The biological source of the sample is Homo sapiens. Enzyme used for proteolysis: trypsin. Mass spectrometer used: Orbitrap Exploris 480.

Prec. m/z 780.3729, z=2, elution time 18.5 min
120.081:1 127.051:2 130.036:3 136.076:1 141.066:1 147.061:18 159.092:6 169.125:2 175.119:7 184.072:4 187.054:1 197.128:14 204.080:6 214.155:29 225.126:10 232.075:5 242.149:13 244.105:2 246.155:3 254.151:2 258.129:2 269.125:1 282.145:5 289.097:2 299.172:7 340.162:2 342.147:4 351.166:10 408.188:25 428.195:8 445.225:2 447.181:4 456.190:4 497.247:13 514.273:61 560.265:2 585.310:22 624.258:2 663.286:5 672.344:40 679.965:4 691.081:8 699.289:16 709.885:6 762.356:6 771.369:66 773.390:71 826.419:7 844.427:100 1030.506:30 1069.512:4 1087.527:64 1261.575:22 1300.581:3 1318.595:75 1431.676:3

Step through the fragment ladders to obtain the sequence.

The 2+ precursor ion, m/z 780.3729, has neutral mass 1558.731 Da.

y series | from C-terminus | start H2O + H+ (19.018):
y1 175.119: +156.101 = R
y2 246.155: +71.036 = A
y? 514.273: +268.118 = a gap, perhaps H + M
y? 585.310: +71.037 = A
y? 672.344: +87.034 = S
y? 773.390: +101.046 = T
y? 844.427: +71.037 = A
y? 1030.506: +186.079 = W
y? 1087.527: +57.021 = G
y? 1261.575: +174.048 = a mass that would fit S + S
y? 1318.595: +57.020 = G
y? 1431.676: +113.081 = L/I
Whole peptide (MH+) minus the last y ion: 128.06 = Q

b-ion series, N-terminus onward, starting at 1.007 (a proton):
b2 242.149: +241.142 = a gap, perhaps L/I + Q
b3 299.172: +57.023 = G

Partial sequence: QLG[174.048 Da]GWATSA[268.118 Da]AR. Leu and Ile weigh the same, so both are written L.

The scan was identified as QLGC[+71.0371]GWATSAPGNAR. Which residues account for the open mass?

C[+71.0371] accounts for the 174.048 gap (calc. 174.046).
PGN accounts for the 268.118 gap (calc. 268.117).
Calculated mass 1558.731 Da; observed 1558.731 Da.

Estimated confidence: 90%
Peak annotations:
immonium W 159.092
y1 175.119
GC[+71.0371]-28 internal 204.080
a2 214.155
b2-17 225.126
GC[+71.0371] internal 232.075
b2 242.149
y2 246.155
PGN internal 269.125
b3-17 282.145
GC[+71.0371]G internal 289.097
b3 299.172
APGN internal 340.162
b4-17 456.190
y5-17 497.247
y5 514.273
y6 585.310
y7 672.344
b6-17 699.289
parent-18^2 771.369
y8 773.390
y9-18 826.419
y9 844.427
y10 1030.506
y11-18 1069.512
y11 1087.527
y12 1261.575
y13-18 1300.581
y13 1318.595
y14 1431.676